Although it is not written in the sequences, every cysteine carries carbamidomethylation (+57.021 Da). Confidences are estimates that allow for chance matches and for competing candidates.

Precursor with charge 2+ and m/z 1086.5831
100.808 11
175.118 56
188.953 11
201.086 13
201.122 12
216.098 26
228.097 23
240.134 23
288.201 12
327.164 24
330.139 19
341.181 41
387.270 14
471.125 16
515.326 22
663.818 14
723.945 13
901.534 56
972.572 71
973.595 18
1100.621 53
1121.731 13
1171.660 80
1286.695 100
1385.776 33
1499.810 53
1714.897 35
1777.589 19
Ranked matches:
1) LSGTVSQNVDAQATATLQVLR (0.99)
Formula: C91H158N28O33 | Precursor mass error: -1.4 ppm | Cleavages seen: 13 of 20 | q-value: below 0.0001 | Measured neutral mass: 2171.152 Da | Stretches of unproven order: L1-S2, G3-V5, S6-Q7, T14-L17
Peak labels: [(175.118, "y1"), (201.122, "b2"), (216.098, "int. SQ"), (240.134, "b3-H2O"), (288.201, "y2"), (330.139, "int. SQN"), (341.181, "b4-H2O"), (387.270, "y3"), (515.326, "y4"), (901.534, "y8"), (972.572, "y9"), (1100.621, "y10"), (1171.660, "y11"), (1286.695, "y12"), (1385.776, "y13"), (1499.810, "y14"), (1714.897, "y16")]

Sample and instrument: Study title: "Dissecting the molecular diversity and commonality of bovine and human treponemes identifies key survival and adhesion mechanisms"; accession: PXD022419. Sample details: material: cell pellet. Cleaved with trypsin. The instrument was Q Exactive.